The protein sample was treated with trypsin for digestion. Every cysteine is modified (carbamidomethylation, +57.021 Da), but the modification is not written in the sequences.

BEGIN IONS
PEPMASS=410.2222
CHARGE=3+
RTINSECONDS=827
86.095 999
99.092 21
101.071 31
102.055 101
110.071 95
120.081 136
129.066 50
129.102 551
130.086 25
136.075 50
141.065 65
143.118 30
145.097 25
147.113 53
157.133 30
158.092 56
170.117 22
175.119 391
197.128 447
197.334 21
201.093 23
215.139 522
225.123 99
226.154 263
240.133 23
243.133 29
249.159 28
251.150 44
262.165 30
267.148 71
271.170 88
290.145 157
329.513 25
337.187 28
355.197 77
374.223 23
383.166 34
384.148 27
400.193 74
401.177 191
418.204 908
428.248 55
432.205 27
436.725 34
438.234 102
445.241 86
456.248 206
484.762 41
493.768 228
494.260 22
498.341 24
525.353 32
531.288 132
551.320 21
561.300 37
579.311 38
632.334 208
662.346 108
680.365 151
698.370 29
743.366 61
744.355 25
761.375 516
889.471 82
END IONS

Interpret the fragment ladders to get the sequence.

In neutral form, the 3+ precursor at m/z 410.2222 has a mass of 1227.645 Da.

We read the y series from the C-terminus, starting from water plus a proton (19.018):
y1 175.119: +156.101 = R
y2 290.145: +115.026 = D
y3 418.204: +128.059 = Q
y4 531.288: +113.084 = L/I
y5 632.334: +101.046 = T
y6 761.375: +129.041 = E
y7 889.471: +128.096 = K
What is left from the last y ion to MH+: 339.18 = an unresolved gap

From a start of one proton (1.007), the b ions read from the N-terminal end:
b2 243.133: +242.126 = possibly E + L/I, or K + N
b ion 698.370: +455.237 = an unresolved gap

The complement of y 889.471 lies 97.06 from b 243.133: P

So far the sequence reads [242.126]PKETLQDR, with masses in place of the unread parts. Each L may be isoleucine.

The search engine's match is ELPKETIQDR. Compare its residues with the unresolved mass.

242.126: EL, 242.127 by calculation
Peptide mass: 1227.646 Da (calculated).

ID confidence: confident, 99%
Marked peaks: 175.119 y1 | 290.145 y2 | 418.204 y3 | 531.288 y4 | 632.334 y5 | 761.375 y6 | 889.471 y7 | 445.241 y7 2+ | 493.768 y8 2+ | 329.513 y8 3+ | 243.133 b2 | 698.370 b6 | 158.092 y1-NH3 | 400.193 y3-H2O | 401.177 y3-NH3 | 201.093 y3-NH3 2+ | 743.366 y6-H2O | 744.355 y6-NH3 | 436.725 y7-NH3 2+ | 484.762 y8-H2O 2+ | 225.123 b2-H2O | 579.311 b5-H2O | 680.365 b6-H2O | 102.055 a1 | 215.139 a2 | 226.154 int(PK) | 337.187 int(PKE-H2O) | 355.197 int(PKE) | 456.248 int(PKET) | 86.095 immonium L/I | 101.071 immonium Q